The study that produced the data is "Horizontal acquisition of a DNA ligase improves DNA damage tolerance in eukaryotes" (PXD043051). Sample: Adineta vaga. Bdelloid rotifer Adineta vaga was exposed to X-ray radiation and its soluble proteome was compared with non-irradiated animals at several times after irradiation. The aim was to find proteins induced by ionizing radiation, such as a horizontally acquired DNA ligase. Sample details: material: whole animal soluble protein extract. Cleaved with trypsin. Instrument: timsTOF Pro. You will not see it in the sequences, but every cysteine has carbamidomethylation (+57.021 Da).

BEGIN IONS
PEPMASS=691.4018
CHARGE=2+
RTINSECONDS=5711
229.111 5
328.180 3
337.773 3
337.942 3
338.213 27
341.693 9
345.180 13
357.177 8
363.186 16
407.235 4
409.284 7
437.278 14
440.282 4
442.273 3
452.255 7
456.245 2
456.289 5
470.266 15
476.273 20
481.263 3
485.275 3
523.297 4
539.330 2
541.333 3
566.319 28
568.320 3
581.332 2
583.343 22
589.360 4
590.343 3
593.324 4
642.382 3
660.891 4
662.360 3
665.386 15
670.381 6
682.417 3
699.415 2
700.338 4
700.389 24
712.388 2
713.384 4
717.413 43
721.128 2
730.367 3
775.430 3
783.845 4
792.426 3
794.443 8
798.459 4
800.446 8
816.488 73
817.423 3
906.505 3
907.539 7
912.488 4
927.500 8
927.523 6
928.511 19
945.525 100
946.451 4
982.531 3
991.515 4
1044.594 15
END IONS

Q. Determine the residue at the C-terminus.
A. K = lysine.

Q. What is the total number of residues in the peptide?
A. Length: 12 residues.

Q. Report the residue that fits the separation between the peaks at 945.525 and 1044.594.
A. Difference 99.069, in line with valine (V) (residue mass 99.068).

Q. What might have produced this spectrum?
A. [-17.0265]-QLLVEVQLLESK
Probability correct: 99%

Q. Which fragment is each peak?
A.
- 338.213: b3
- 345.180: y3-H2O
- 357.177: internal-EVQ
- 363.186: y3
- 409.284: a4
- 437.278: b4
- 456.245: internal-VEVQ
- 476.273: y4
- 566.319: b5
- 589.360: y5
- 665.386: b6
- 699.415: y6-H2O
- 700.389: y6-NH3
- 717.413: y6
- 775.430: b7-H2O
- 798.459: y7-H2O
- 816.488: y7
- 927.523: y8-H2O
- 928.511: y8-NH3
- 945.525: y8
- 1044.594: y9

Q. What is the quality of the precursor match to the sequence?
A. From the calculated m/z, 691.4005, an error of +1.9 ppm follows.